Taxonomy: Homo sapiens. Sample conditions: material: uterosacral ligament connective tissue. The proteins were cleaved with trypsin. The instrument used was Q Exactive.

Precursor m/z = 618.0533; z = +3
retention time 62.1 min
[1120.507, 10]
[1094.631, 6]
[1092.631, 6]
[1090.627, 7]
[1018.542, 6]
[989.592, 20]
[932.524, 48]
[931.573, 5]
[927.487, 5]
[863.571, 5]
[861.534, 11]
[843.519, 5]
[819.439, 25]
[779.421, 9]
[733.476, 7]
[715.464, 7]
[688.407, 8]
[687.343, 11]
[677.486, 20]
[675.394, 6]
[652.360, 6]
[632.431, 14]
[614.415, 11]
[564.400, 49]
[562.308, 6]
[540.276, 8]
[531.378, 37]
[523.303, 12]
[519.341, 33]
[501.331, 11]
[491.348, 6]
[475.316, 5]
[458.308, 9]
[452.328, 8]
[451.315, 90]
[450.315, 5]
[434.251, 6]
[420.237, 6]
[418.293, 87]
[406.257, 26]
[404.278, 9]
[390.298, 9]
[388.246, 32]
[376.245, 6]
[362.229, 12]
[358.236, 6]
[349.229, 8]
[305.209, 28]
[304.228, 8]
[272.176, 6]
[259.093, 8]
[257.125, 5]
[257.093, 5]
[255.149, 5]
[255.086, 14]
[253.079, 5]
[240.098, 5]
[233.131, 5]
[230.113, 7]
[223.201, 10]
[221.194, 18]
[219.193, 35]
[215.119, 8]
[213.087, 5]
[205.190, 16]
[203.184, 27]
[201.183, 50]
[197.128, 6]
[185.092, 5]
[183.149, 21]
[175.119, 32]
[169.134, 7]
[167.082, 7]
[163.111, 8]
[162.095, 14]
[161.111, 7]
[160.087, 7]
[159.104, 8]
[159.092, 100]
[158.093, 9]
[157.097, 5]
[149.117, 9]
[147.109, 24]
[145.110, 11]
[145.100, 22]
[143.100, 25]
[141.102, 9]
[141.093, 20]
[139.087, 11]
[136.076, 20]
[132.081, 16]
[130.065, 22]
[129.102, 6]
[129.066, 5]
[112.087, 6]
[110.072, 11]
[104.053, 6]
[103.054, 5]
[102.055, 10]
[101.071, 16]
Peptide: [iTRAQ8plex]-LITTQQWLIK[iTRAQ8plex]
How sure: very high
PTMs: an iTRAQ 8-plex tag on the N-terminus and an iTRAQ 8-plex tag on K10 | Molecular formula: C73[13C]14H146N20[15N]2O21 | Precursor mass error: -3.4 ppm | Share of listed intensity explained: 32% | Backbone bonds with an ion: 9 of 9 | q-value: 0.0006 | Protein: ATP synthase F(0) complex subunit a (MT-ATP6, P00846) | Protein positions: 42-51 | Precursor neutral mass: 1851.138 Da
Annotated peaks:
- y1, 451.32
- y2, 564.40
- y3, 677.49
- y4, 863.57
- b1, 418.29
- b2, 531.38
- b3, 632.43
- b4, 733.48
- b5, 861.53
- b6, 989.59
- b3-H2O, 614.42
- b4-H2O, 715.46
- b5-H2O, 843.52
- a1, 390.30
- imm(Q), 101.07
- imm(W), 159.09